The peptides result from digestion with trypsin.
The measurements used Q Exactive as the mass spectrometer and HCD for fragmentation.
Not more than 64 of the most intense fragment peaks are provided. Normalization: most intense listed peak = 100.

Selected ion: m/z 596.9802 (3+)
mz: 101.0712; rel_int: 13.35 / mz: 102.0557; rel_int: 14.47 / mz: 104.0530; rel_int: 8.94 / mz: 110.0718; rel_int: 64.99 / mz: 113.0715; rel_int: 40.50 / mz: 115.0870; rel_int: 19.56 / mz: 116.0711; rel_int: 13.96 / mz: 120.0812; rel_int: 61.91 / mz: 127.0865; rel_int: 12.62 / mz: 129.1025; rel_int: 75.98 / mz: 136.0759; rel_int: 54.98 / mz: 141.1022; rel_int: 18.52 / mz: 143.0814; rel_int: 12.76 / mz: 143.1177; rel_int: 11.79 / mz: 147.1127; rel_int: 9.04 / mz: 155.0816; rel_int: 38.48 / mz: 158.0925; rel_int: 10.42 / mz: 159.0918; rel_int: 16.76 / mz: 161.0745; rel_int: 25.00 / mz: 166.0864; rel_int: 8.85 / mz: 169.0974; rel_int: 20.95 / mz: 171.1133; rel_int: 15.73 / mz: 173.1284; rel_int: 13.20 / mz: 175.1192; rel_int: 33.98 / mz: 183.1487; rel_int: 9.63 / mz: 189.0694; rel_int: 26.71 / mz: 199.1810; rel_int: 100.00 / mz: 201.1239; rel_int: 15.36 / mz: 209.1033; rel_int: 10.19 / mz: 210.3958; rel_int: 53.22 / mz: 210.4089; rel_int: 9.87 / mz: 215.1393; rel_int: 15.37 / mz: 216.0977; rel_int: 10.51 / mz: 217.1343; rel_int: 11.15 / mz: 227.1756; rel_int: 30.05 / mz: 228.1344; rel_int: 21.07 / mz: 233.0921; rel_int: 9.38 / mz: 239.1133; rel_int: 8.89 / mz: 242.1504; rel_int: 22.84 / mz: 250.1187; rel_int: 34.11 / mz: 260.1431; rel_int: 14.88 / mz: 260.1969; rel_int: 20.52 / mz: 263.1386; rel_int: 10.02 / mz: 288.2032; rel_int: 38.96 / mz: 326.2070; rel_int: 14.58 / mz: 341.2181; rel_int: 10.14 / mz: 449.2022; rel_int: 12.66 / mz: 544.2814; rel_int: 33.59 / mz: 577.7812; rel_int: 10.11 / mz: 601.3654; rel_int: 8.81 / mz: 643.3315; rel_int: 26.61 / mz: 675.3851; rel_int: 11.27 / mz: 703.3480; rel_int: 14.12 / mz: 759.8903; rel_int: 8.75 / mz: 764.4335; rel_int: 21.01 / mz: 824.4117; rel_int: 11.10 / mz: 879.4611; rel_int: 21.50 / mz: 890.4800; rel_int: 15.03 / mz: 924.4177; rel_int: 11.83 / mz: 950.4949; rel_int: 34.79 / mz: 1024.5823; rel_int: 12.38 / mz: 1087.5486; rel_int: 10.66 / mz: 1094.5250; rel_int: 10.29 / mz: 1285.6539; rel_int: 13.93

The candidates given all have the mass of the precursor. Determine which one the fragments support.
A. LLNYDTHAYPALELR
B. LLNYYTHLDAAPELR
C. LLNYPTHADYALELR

The answer is C.

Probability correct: 99%
Ions assigned: imm(E) 102.0557; imm(H) 110.0718; imm(Y) 136.0759; y1-NH3+ 158.0925; y1+ 175.1192; a2+ 199.1810; b2+ 227.1756; y2+ 288.2032; b3+ 341.2181; y9++ 544.2814; y5+ 601.3654; y11++ 643.3315; y6+ 764.4335; y7+ 879.4611; y8+ 950.4949; y9+ 1087.5486; y11+ 1285.6539